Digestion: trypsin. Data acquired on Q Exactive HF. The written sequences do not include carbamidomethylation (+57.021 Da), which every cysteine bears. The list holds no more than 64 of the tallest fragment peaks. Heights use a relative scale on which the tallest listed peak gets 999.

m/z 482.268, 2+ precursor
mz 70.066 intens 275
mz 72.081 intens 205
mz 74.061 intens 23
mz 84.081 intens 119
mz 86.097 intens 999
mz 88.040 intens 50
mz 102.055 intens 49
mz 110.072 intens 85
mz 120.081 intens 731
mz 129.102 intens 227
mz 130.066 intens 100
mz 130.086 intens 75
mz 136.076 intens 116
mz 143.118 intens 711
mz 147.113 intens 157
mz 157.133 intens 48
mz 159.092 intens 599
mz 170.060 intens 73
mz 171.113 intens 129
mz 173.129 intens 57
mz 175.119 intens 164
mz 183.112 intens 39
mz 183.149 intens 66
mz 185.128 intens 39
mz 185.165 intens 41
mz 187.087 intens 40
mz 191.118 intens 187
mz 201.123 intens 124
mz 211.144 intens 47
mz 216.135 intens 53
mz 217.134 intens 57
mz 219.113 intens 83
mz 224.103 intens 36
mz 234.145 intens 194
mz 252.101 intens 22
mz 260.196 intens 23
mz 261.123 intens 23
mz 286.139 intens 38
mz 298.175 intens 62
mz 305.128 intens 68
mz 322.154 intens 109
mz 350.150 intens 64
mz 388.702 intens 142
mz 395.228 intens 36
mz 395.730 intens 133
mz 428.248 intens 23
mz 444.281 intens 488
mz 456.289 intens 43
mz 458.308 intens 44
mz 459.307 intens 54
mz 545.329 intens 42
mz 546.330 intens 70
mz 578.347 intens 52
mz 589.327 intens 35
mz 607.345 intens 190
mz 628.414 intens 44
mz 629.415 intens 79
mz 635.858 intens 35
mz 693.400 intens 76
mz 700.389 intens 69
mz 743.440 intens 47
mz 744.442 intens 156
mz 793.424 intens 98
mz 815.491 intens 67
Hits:
- GLWYPLSK (confident)
PTMs: none; Chemical formula: C48H70N10O11; Calculated monoisotopic mass: 962.5226 Da; Cleavages seen: 5 of 7; Measured neutral mass: 962.521 Da
Assigned peaks: 147.113 y1+; 234.145 y2+; 444.281 y4+; 607.345 y5+; 793.424 y6+; 171.113 b2+; 129.102 y1-H2O+; 130.086 y1-NH3+; 216.135 y2-H2O+; 388.702 y6-NH3++; 143.118 a2+; 173.129 int(LS-CO); 183.112 int(LS-H2O); 183.149 int(PL-CO); 201.123 int(LS); 211.144 int(PL); 261.123 int(YP); 298.175 int(PLS); 322.154 int(WY-CO); 350.150 int(WY); 70.066 Imm-P; 84.081 Imm-K-NH3; 86.097 Imm-L/I; 136.076 Imm-Y; 159.092 Imm-W